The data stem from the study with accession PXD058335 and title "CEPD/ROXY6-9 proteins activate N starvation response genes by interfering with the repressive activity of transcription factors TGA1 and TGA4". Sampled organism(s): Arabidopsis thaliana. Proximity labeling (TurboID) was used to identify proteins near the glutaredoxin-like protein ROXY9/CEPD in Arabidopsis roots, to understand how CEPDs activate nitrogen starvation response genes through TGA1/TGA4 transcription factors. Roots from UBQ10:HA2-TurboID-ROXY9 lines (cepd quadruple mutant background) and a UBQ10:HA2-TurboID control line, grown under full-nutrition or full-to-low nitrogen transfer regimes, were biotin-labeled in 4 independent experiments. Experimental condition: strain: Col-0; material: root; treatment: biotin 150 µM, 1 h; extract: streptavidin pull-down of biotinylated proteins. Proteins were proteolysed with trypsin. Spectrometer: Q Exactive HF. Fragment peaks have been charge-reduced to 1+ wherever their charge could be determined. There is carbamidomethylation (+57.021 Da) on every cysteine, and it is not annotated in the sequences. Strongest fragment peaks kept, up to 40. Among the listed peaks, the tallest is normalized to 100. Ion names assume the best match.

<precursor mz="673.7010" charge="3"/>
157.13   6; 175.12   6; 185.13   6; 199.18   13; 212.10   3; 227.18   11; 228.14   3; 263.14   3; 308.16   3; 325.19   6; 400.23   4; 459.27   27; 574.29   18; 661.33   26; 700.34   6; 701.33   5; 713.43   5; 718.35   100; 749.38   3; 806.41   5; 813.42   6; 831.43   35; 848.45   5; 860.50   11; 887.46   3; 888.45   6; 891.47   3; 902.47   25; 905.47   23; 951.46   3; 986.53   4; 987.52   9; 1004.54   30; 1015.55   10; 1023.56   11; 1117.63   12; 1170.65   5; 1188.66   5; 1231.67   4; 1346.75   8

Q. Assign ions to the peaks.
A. 157.13: internal LA-CO | 175.12: y1 | 185.13: internal LA | 199.18: a2 | 227.18: b2 | 228.14: internal VQ | 459.27: y4 | 574.29: y5 | 661.33: y6 | 700.34: y7-H2O | 718.35: y7 | 749.38: b7 | 813.42: y8-H2O | 831.43: y8 | 848.45: b8 | 887.46: b9-H2O | 888.45: b9-NH3 | 902.47: y9 | 905.47: b9 | 986.53: b10-H2O | 987.52: b10-NH3 | 1004.54: b10 | 1015.55: y10 | 1117.63: b11 | 1170.65: b12-H2O | 1188.66: b12

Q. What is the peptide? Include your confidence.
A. LLYTNSGVGVLALGSN[Deamidated]GVQR (almost certain)

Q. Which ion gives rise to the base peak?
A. Identity of m/z 718.35: y7 - the last 7 residues (GSNGVQR), charge 1+.